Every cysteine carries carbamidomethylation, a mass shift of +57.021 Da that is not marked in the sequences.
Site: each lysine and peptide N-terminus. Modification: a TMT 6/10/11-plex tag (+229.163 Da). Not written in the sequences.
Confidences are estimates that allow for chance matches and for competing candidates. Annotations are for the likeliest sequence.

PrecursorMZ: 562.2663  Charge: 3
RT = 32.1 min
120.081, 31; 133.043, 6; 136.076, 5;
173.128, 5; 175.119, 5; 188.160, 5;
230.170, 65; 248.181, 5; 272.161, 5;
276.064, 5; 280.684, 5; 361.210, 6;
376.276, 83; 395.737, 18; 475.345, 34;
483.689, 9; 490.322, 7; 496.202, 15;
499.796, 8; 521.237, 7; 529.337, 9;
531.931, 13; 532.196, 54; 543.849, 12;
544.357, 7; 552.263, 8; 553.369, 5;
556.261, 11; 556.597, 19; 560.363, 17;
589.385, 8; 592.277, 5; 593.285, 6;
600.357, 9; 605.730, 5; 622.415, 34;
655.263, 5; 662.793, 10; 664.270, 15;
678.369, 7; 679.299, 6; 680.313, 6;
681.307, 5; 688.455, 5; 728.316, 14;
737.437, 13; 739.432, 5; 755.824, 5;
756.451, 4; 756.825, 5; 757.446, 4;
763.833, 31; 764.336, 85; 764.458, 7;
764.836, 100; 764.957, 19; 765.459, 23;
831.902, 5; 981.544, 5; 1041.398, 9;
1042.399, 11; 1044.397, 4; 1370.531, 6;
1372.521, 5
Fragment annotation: 376.28 -> y_1 +K | 475.35 -> y_2 +V | 622.42 -> y_3 +F | 662.79 -> y_9^2 | 361.21 -> b_1 +M | 521.24 -> b_2 +C | 592.28 -> b_3 +A | 679.30 -> b_4 +S | 556.26 -> precursor-H2O^3 | 556.60 -> precursor-NH3^3 | 120.08 -> F immonium | 133.04 -> C(cam) immonium | 230.17 -> whole tag
Proposed sequence: MCASSCDFVK plus a sodium ion in place of a proton (+21.982 Da), site not determined (very likely, 90%)
Source protein: Lymphocyte antigen 6H (Ly6h, Q9WUC3)
Protein positions: 71-80
Observed mass: 1683.777 Da

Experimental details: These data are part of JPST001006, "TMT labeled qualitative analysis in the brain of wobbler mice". Organism(s): Mus musculus. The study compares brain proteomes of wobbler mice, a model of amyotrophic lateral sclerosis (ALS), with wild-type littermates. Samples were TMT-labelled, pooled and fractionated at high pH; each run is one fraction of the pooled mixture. Experimental condition: material: brain; tmt mix: wobbler and wild type; fraction: 12. Digestion of the proteins employed trypsin. The spectra were recorded on Q Exactive.